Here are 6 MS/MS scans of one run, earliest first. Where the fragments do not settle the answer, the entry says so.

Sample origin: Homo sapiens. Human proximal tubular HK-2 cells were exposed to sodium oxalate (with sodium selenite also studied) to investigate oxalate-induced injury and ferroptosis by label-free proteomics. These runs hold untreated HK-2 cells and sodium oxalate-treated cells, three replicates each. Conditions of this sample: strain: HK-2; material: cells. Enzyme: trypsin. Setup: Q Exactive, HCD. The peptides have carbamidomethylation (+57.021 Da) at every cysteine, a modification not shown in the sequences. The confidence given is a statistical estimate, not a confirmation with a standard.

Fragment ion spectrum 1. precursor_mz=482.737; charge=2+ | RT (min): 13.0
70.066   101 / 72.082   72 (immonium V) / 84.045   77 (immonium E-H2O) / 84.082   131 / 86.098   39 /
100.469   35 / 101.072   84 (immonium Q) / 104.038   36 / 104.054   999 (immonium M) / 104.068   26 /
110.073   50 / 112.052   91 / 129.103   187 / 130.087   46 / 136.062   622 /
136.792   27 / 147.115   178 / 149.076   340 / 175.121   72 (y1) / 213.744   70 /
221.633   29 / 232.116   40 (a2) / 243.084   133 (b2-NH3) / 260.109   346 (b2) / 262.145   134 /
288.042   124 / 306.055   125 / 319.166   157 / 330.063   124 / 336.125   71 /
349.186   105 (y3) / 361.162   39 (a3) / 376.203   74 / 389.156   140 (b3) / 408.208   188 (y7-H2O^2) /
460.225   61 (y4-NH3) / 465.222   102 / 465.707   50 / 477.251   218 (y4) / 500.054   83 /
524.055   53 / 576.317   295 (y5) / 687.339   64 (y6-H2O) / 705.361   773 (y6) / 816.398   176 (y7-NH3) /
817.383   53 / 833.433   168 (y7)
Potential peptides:
1. MQEVQSSR (prob. 99%)
Modifications: none
Order not fixed by the main ion series: none

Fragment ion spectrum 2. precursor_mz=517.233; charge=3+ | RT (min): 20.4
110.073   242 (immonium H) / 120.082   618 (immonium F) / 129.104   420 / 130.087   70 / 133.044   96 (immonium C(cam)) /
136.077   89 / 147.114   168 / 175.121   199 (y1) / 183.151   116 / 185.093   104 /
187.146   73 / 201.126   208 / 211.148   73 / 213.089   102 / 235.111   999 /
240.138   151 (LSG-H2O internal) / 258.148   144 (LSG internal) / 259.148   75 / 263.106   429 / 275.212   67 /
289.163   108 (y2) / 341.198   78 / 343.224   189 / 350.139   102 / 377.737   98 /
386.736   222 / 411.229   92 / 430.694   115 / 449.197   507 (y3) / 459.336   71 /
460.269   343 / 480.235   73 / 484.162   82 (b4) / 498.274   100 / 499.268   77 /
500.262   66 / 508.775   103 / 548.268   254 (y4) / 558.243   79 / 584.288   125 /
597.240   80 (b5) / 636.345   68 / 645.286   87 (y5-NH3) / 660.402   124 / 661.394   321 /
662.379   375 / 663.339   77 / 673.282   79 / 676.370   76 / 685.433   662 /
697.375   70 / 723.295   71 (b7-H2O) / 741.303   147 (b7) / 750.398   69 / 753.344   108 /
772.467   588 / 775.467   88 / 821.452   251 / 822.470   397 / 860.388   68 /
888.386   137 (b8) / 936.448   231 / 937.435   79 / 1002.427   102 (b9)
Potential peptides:
1. ACDHLSGFNVCNR (prob. 99%)
Modifications: only the fixed ones
Order not fixed by the main ion series: A1-H4, S6-G7

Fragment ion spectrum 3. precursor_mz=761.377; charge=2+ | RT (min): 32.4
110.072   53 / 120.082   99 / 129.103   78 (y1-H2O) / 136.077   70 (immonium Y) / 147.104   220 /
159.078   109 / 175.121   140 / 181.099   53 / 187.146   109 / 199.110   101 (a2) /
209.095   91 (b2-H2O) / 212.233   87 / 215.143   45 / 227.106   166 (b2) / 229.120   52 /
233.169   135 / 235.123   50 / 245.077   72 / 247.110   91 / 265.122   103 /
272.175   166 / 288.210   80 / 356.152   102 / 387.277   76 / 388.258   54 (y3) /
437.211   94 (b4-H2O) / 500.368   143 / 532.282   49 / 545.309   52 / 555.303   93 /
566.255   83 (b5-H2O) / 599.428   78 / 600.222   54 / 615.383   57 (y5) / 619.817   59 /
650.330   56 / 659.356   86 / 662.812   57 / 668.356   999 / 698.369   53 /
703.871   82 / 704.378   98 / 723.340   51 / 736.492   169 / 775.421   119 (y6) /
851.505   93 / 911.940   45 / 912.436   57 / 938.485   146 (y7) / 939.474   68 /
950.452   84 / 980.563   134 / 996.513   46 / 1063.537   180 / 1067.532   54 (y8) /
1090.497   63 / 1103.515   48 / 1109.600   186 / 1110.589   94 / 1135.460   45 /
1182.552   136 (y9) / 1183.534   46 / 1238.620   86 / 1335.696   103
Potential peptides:
1. EPIDEYCVQQLK (prob. 99%)
Modifications: only the fixed ones
Order not fixed by the main ion series: E1-P2, V8-Q9, Q10-K12

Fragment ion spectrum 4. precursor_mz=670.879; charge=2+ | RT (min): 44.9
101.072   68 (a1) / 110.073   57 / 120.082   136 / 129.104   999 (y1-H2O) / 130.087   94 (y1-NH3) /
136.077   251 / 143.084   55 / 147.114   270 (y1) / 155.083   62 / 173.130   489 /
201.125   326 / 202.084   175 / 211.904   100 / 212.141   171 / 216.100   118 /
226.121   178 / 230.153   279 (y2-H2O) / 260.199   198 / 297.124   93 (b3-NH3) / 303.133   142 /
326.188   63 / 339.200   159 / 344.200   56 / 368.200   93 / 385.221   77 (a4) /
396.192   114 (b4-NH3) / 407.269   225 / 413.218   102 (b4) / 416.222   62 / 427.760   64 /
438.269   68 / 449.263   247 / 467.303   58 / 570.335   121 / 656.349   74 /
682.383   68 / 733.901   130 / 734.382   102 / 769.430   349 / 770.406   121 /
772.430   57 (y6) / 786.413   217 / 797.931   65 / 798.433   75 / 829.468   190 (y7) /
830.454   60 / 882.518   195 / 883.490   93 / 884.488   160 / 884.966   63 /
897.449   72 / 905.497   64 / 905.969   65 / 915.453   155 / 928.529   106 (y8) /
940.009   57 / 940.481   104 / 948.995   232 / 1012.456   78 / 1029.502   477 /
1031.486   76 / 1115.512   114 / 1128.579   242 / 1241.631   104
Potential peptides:
1. QANVVGPWIQTK (prob. 80%)

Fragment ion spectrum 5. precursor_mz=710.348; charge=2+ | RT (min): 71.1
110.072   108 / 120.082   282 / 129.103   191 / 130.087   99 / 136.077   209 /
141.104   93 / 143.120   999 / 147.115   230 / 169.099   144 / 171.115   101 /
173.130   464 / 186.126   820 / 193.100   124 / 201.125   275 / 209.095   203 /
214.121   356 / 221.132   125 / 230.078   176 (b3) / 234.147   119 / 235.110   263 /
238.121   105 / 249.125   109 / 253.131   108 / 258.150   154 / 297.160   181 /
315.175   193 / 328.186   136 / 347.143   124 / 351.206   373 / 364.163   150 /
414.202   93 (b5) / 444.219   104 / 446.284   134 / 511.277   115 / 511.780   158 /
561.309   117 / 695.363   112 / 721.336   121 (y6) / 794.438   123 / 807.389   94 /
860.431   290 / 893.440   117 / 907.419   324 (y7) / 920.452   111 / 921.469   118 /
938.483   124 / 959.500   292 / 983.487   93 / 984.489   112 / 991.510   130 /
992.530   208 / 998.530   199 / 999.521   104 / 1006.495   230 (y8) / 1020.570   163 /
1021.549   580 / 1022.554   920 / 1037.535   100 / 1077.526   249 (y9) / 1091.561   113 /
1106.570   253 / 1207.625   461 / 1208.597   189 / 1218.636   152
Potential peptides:
1. DGGIAVWNMDVSR (prob. 80%)

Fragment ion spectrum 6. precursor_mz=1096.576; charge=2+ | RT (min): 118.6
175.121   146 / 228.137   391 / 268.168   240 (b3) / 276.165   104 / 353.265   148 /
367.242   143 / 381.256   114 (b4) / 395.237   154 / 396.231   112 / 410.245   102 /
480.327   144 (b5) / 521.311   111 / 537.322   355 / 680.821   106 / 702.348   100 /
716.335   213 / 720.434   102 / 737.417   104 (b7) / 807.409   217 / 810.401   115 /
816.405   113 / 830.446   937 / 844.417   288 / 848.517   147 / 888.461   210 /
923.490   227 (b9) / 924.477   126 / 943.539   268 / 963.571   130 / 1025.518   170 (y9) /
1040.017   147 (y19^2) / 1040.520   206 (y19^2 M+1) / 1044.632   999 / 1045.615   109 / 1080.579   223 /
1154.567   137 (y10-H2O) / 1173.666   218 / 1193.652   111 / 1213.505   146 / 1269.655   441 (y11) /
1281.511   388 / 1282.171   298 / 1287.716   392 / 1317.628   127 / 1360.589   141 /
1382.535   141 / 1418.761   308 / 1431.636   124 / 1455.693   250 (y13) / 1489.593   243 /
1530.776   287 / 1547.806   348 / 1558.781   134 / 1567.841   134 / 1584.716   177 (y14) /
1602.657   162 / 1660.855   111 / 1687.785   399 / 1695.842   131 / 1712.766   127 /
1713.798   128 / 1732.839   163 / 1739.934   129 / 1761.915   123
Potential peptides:
1. LPGLVQEGEPFSEEATLFTK (prob. 85%)
Modifications: none
Order not fixed by the main ion series: P2-G3, G8-E9, P10-F11, S12-K20